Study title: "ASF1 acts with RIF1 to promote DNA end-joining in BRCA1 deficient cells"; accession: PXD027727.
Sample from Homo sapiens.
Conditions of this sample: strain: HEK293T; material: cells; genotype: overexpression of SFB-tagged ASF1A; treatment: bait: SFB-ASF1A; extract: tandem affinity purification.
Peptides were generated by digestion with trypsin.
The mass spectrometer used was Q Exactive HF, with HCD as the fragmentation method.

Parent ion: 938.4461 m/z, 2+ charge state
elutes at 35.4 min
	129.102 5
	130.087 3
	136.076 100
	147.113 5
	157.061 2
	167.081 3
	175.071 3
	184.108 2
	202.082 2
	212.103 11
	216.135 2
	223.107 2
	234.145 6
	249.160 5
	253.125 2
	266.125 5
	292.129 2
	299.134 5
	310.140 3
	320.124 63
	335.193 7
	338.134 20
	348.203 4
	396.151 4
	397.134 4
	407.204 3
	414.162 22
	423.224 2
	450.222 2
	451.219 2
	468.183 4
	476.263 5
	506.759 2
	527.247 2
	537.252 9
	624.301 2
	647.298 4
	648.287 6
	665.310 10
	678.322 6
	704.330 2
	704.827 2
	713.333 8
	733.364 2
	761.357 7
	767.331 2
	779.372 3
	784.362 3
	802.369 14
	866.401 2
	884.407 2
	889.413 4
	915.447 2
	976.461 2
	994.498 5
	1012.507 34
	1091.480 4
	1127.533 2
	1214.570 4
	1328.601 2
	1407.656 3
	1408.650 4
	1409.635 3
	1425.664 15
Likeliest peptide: SSYLPNSDPLHQSDTSK (99%)
Mass error: +6.9 ppm
Share of listed intensity explained: 90%
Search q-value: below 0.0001
Source protein: Ankyrin repeat domain-containing protein 17 (ANKRD17, O75179)
Location: 2288-2304
Protein's organism: Homo sapiens
Precursor neutral mass: 1874.878 Da
Matched peaks:
y1-H2O	129.102
y1-NH3	130.087
imm Y	136.076
y1	147.113
b2-H2O	157.061
b2	175.071
int PN-CO	184.108
int NS	202.082
int PN	212.103
y2-H2O	216.135
y2	234.145
int HQ	266.125
int PNS	299.134
a3	310.140
b3-H2O	320.124
y3	335.193
b3	338.134
int PLH	348.203
int PNSD	414.162
a4	423.224
y4	450.222
b4	451.219
int HQSD	468.183
int PLHQ	476.263
y9++	506.759
y5	537.252
int PNSDPL	624.301
y6-H2O	647.298
y6-NH3	648.287
y6	665.310
int PLHQSD	678.322
y13-H2O++	704.330
b13-H2O++	704.827
y13++	713.333
y14-NH3++	761.357
y7-H2O	784.362
y7	802.369
y8	915.447
y9-H2O	994.498
y9	1012.507
y10	1127.533
y11	1214.570
y12	1328.601
y13-H2O	1407.656
b13-H2O	1408.650
b13-NH3	1409.635
y13	1425.664